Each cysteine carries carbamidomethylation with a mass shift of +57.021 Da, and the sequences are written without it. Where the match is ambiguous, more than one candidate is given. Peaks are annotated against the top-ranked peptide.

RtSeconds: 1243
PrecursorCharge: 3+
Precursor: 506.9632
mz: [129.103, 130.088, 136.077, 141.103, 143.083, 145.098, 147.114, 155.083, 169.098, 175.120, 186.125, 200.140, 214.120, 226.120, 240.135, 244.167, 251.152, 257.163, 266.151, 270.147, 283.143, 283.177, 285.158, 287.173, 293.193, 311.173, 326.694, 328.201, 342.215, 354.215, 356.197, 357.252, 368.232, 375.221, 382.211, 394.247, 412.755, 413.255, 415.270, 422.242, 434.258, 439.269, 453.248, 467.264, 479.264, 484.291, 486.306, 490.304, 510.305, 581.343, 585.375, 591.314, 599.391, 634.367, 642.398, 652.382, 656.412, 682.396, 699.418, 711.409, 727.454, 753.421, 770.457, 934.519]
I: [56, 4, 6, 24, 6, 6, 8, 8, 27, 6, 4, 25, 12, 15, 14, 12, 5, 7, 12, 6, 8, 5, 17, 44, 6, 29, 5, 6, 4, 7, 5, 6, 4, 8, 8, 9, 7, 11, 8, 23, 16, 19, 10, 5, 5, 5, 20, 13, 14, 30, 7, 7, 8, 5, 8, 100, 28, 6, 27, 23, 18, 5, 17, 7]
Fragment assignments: 147.11 = y1, 244.17 = y2, 415.27 = y3, 486.31 = y4, 585.38 = y5, 293.19 = y5++, 642.40 = y6, 699.42 = y7, 770.46 = y8, 434.26 = y9++, 143.08 = b2, 214.12 = b3, 342.22 = b4, 439.27 = b5, 510.31 = b6, 581.34 = b7, 652.38 = b8, 326.69 = b8++, 375.22 = b9++, 934.52 = b12, 129.10 = y1-H2O, 130.09 = y1-NH3, 682.40 = y7-NH3, 422.24 = b5-NH3, 634.37 = b8-H2O, 186.13 = a3, 141.10 = int. PA-CO, 169.10 = int. PA, 200.14 = int. AK, 226.12 = int. PAG, 240.14 = int. PAA, 283.14 = int. PAGG, 285.16 = int. AGGV, 311.17 = int. PAAA, 368.23 = int. AAKP, 382.21 = int. PAGGV, 453.25 = int. PAGGVA, 479.26 = int. PAAAPA
Potential peptides:
1. AAAKPAAAPAGGVAK[Carbamyl]PK, probability 0.90
Monoisotopic mass: 1517.8678 Da; Explained intensity: 70%; Cleavages seen: 15 of 16; Source protein: Large ribosomal subunit protein eL6 (LOC113503104, A0A7E5WJ27); Residues whose order the peaks leave open: none

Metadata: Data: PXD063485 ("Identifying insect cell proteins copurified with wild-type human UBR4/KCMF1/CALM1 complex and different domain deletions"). This one is from Trichoplusia ni. Recorded for this sample: strain: High Five cells; material: purified recombinant human UBR4/KCMF1/CALM1 complex with copurified insect proteins; extract: HisTrap affinity and size-exclusion purification. Enzymatic digestion was performed using trypsin. Acquired on Orbitrap Exploris 480 with HCD.